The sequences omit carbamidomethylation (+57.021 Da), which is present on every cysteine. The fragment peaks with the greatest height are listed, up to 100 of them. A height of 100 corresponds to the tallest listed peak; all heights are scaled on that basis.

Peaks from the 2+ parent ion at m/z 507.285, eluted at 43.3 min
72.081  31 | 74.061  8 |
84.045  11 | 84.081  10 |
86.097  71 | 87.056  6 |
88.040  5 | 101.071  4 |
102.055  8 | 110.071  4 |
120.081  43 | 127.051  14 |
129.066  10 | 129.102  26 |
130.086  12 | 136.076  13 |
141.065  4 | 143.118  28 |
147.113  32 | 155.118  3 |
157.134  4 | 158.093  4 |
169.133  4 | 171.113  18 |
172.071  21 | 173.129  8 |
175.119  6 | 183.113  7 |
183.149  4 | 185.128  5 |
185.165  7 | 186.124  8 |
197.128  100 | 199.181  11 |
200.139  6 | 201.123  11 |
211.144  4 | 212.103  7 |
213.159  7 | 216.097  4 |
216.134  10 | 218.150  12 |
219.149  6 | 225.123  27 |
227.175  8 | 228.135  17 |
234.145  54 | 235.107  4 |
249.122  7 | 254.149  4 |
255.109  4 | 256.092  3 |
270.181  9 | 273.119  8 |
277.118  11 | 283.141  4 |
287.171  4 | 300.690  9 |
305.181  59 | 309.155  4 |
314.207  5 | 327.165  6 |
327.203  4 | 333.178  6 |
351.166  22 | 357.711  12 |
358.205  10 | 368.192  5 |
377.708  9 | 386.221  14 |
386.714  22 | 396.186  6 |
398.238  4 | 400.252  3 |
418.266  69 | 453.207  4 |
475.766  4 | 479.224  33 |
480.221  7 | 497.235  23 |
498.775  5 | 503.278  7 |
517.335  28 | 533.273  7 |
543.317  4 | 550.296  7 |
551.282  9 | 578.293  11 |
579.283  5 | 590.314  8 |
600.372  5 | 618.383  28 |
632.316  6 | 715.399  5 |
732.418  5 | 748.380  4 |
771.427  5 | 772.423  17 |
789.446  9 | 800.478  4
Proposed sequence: [Gln->pyro-Glu]-QIGNTVLASK
ID confidence: 0.99
PTMs: cyclisation to pyroglutamate on the N-terminus
Backbone bonds with an ion: 8 of 9
Measured neutral mass: 1012.555 Da
Marked peaks:
* 147.113 = y(1) +K
* 234.145 = y(2) +S
* 305.181 = y(3) +A
* 418.266 = y(4) +L
* 517.335 = y(5) +V
* 618.383 = y(6) +T
* 732.418 = y(7) +N
* 789.446 = y(8) +G
* 225.123 = b(2) +[Gln->pyro-Glu]-QI
* 396.186 = b(4) +GN
* 497.235 = b(5) +T
* 129.102 = y(1)-H2O
* 130.086 = y(1)-NH3
* 216.134 = y(2)-H2O
* 287.171 = y(3)-H2O
* 400.252 = y(4)-H2O
* 600.372 = y(6)-H2O
* 300.690 = y(6)-H2O²⁺
* 715.399 = y(7)-NH3
* 357.711 = y(7)-H2O²⁺
* 358.205 = y(7)-NH3²⁺
* 772.423 = y(8)-NH3
* 386.221 = y(8)-H2O²⁺
* 386.714 = y(8)-NH3²⁺
* 479.224 = b(5)-H2O
* 578.293 = b(6)-H2O
* 84.045 = a(1)
* 197.128 = a(2)
* 254.149 = a(3)
* 368.192 = a(4)
* 498.775 = precursor-NH3²⁺
* 157.134 = int(LA-CO)
* 172.071 = int(GN)
* 173.129 = int(TV-CO)
* 183.113 = int(TV-H2O)
* 185.128 = int(LA)
* 185.165 = int(VL-CO)
* 201.123 = int(TV)
* 213.159 = int(VL)
* 216.097 = int(NT)
* 255.109 = int(GNT-H2O)
* 273.119 = int(GNT)
* 314.207 = int(TVL)
* 72.081 = immonium V
* 74.061 = immonium T
* 84.081 = immonium K-NH3
* 86.097 = immonium L/I
* 87.056 = immonium N
* 101.071 = immonium Q
Probably co-isolated: AVVQVFEGTSGIDAK (3+, m/z 507.60): b(2) 171.113, y(2) 218.150, b(3) 270.181, y(3) 333.178, b(4) 398.238, y(5) 503.278, y(6) 590.314, y(8) 748.380

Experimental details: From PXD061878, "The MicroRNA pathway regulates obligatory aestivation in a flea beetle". Sample organism: Psylliodes chrysocephalus. Recorded for this sample: material: whole body, adult females (pool of 4). Protein cleavage by trypsin. MS instrument: Q Exactive | fragmentation: HCD.